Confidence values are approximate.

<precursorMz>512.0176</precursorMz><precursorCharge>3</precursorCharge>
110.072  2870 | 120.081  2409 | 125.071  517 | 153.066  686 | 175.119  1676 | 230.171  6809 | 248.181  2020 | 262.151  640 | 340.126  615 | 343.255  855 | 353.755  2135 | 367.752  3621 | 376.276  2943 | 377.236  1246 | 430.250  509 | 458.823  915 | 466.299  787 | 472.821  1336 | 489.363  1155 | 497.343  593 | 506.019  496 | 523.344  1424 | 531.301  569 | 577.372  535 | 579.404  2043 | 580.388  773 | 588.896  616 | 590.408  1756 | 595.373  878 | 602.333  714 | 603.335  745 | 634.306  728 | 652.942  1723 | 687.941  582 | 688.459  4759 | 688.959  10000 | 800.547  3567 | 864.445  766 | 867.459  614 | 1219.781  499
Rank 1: (tmt)-FK(tmt)PLTIK(tmt) [98%]
Modifications: a TMT 6/10/11-plex tag on the N-terminus, a TMT 6/10/11-plex tag on K2 and a TMT 6/10/11-plex tag on K7; Calculated mass: 1533.0263 Da; Precursor error: +3.1 ppm; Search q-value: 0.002; Source protein: Auxilin (Dnajc6, A0A8I6AMT9); Residues: 283-289; Protein's organism: Rattus norvegicus; Measured neutral mass: 1533.031 Da; Termini: one end was not made by the enzyme
Identified fragments: 120.081: imm F, 230.171: cleaved tag, 367.752: b2++, 376.276: y1, 377.236: b1, 472.821: b4++, 489.363: y2, 523.344: b5++, 579.404: y6++, 590.408: y3, 800.547: y5

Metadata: Species of origin: Rattus norvegicus. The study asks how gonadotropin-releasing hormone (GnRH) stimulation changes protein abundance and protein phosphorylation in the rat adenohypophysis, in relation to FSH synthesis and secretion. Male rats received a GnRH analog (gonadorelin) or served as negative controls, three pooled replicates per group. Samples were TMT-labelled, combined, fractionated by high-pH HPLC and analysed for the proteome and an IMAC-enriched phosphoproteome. Conditions of this sample: material: adenohypophysis; multiplexed conditions: negative control and GnRH (gonadorelin) treated. The digesting enzyme was trypsin. Spectra were recorded on Q Exactive HF using HCD fragmentation.